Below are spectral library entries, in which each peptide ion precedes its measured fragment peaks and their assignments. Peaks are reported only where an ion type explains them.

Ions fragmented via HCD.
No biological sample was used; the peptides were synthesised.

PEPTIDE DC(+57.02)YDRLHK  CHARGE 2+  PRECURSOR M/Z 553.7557
101.107 <1> immonium K, 110.071 <3> immonium H, 129.102 <11> y1-H2O, 130.086 <5> y1-NH3, 147.113 <17> y1
248.069 <3> a2, 266.160 <1> y2-H2O, 276.064 <8> b2, 284.171 <6> y2, 416.227 <2> y6 2+
439.126 <1> b3, 480.702 <21> b7 2+, 487.235 <5> y7-H2O 2+, 496.243 <30> y7 2+, 535.343 <2> y4-H2O
544.750 <100> parent-H2O 2+, 668.383 <3> y5, 710.254 <2> b5, 813.437 <2> y6-H2O, 823.339 <12> b6
831.447 <7> y6, 932.405 <1> a7, 960.398 <26> b7
Assignment confidence: 99%

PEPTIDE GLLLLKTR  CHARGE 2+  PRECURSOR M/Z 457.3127
143.118 <26> a2, 171.113 <25> b2, 175.119 <6> y1, 199.180 <5> int LL-CO, 227.175 <6> int LL
259.177 <2> y4 2+, 276.166 <13> y2, 284.197 <66> b3, 315.718 <27> y5 2+, 369.285 <8> a4
372.260 <100> y6 2+, 397.281 <24> b4, 404.261 <45> y3, 428.803 <6> y7 2+, 448.308 <8> parent-H2O 2+
482.370 <6> a5, 500.320 <1> y4-NH3, 510.365 <7> b5, 517.345 <91> y4, 613.400 <2> y5-NH3
630.429 <78> y5, 739.509 <2> b7, 743.514 <40> y6
Assignment confidence: 99%